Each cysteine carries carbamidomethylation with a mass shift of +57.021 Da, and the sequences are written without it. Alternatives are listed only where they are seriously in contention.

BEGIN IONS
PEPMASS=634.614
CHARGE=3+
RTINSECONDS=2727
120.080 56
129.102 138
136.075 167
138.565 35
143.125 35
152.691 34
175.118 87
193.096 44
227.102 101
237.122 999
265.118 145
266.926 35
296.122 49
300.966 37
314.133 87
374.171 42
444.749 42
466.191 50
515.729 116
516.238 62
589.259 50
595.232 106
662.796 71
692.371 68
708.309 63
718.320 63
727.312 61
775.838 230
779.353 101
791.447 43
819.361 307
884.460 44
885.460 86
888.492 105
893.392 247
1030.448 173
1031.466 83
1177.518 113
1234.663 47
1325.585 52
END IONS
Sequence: TYSPEFFHNAIECMR
Confidence: 99%
Close rivals: none
Molecular formula: C84H120N22O25S2; Theoretical neutral mass: 1900.8236 Da; Share of listed intensity explained: 78%; Backbone bonds with an ion: 12 of 14; Taxon: Caenorhabditis elegans
Labelled peaks: imm. F 120.080, imm. Y 136.075, y1 175.118, int. PE 227.102, a2 237.122, b2 265.118, int. SPE-H2O 296.122, int. SPE 314.133, int. PEF 374.171, y3 466.191, y8^2 515.729, y9^2 589.259, y4 595.232, y10^2 662.796, y5 708.309, y11-H2O^2 718.320, y11^2 727.312, y12^2 775.838, y6 779.353, y13^2 819.361, y7 893.392, y8 1030.448, y9 1177.518

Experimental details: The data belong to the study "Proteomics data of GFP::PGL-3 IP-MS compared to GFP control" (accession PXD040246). Organism of origin: Caenorhabditis elegans. Recorded for this sample: material: embryos; treatment: heat stress (26 °C); extract: GFP-Trap immunoprecipitation. Proteins were cut into peptides with trypsin. Run on Orbitrap Exploris 480, fragmented with HCD.